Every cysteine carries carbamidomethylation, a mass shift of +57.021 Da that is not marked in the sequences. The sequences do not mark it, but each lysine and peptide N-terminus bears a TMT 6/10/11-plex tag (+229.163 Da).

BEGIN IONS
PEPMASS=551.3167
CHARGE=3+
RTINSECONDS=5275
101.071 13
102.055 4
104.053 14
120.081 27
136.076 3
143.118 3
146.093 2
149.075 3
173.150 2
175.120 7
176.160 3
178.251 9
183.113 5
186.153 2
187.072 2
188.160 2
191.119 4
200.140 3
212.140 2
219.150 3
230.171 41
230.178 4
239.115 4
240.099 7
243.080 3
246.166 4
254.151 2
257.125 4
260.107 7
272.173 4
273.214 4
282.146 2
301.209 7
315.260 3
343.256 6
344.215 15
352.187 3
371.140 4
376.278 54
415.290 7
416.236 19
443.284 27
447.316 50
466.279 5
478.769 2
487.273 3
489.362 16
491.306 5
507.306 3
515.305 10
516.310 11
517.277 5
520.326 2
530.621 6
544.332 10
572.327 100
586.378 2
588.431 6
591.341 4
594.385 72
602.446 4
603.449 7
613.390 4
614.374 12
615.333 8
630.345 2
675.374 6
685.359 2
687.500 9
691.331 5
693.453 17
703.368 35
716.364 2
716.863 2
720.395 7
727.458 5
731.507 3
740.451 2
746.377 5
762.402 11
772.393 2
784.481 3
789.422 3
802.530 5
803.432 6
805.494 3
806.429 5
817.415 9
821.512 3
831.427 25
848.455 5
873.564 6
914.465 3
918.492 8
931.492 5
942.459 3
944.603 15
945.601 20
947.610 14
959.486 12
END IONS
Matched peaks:
  376.278 y1
  447.316 y2
  594.385 y3
  693.453 y4
  821.512 y5
  344.215 b1
  443.284 b2
  572.327 b3
  703.368 b4
  831.427 b5
  959.486 b6
  685.359 b4-H2O
  942.459 b6-NH3
  415.290 a2
  544.332 a3
  675.374 a4
  803.432 a5
  931.492 a6
  257.125 int(QQ)
  260.107 int(MQ)
  101.071 imm(Q)
  102.055 imm(E)
  104.053 imm(M)
  120.081 imm(F)
  230.171 intact tag
Candidate peptides:
1. NVEMQQVFAK, 99%
PTMs: only the fixed ones | Chemical formula: C68[13C]8H124N16[15N]2O20S | Calculated mass: 1650.9169 Da | Precursor mass error: +6.9 ppm | Explained intensity: 58% | Source protein: Rubrerythrin (Dhaf_2235, B8FSQ7) | Location: 342-351

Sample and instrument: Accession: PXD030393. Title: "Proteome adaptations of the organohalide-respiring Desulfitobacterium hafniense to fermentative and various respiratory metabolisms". Organism(s): Desulfitobacterium hafniense DCB-2. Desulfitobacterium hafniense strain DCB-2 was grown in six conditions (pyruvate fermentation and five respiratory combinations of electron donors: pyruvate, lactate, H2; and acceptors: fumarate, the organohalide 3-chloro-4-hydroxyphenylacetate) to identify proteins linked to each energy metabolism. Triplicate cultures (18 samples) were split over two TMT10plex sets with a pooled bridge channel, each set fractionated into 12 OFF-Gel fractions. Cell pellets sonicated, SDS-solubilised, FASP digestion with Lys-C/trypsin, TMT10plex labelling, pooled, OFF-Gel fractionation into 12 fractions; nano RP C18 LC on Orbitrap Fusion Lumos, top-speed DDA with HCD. Experimental condition: strain: DCB-2; material: cells; extract: OFF-Gel peptide fraction; fraction: 06. The enzyme used for digestion was trypsin. Instrument: Orbitrap Fusion Lumos (fragmentation by HCD).